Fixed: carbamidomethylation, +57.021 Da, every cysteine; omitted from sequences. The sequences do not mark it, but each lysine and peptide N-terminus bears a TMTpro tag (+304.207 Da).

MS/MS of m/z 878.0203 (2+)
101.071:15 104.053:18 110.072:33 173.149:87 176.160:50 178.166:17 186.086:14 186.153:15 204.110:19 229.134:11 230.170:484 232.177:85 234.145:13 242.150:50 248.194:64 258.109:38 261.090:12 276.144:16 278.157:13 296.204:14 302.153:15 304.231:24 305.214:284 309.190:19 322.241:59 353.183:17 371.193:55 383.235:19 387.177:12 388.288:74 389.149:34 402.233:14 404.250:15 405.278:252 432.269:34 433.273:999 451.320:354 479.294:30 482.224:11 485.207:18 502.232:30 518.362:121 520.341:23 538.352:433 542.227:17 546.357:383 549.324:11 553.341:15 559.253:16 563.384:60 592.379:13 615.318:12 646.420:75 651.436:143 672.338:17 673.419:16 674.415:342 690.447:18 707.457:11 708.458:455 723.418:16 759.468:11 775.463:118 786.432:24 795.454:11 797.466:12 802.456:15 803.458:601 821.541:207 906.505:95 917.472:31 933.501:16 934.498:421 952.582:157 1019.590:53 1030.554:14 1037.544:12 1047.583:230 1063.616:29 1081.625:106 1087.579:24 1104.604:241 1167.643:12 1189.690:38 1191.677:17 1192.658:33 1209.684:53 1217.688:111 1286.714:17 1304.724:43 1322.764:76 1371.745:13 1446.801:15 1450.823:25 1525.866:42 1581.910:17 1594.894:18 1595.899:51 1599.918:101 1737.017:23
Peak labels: imm Q at 101.071, imm M at 104.053, LQ internal at 242.150, QE internal at 258.109, EM internal at 261.090, MLG internal at 302.153, whole tag at 305.214, LQE-H2O internal at 353.183, LQE internal at 371.193, QEM internal at 389.149, a1 at 405.278, b1 at 433.273, y1 at 451.320, LQEM internal at 502.232, a2 at 518.362, y2-H2O at 520.341, y2 at 538.352, b2 at 546.357, a3 at 646.420, y3 at 651.436, b3 at 674.415, y4-H2O at 690.447, y4 at 708.458, a4 at 775.463, b4-NH3 at 786.432, b4 at 803.458, y5 at 821.541, a5 at 906.505, b5-NH3 at 917.472, b5 at 934.498, y6 at 952.582, a6 at 1019.590, b6-NH3 at 1030.554, b6 at 1047.583, y7-H2O at 1063.616, y7 at 1081.625, b7-NH3 at 1087.579, b7 at 1104.604, a8 at 1189.690, y8-H2O at 1191.677, y8-NH3 at 1192.658, y8 at 1209.684, b8 at 1217.688, b9-H2O at 1286.714, b9 at 1304.724, y9 at 1322.764
What it could be:
1. QLQEMLGLSK 99%
PTMs: only the fixed ones; Elemental formula: C65[13C]14H137N15[15N]4O22S; Calculated mass: 1754.0257 Da; Explained intensity: 79%; Bonds covered: 9 of 9; Protein match: Protein transport protein Sec23A (SEC23A, Q15436); Protein's organism: Homo sapiens

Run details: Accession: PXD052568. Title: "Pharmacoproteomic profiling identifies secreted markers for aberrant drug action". Organism(s): Homo sapiens. Digestion: trypsin.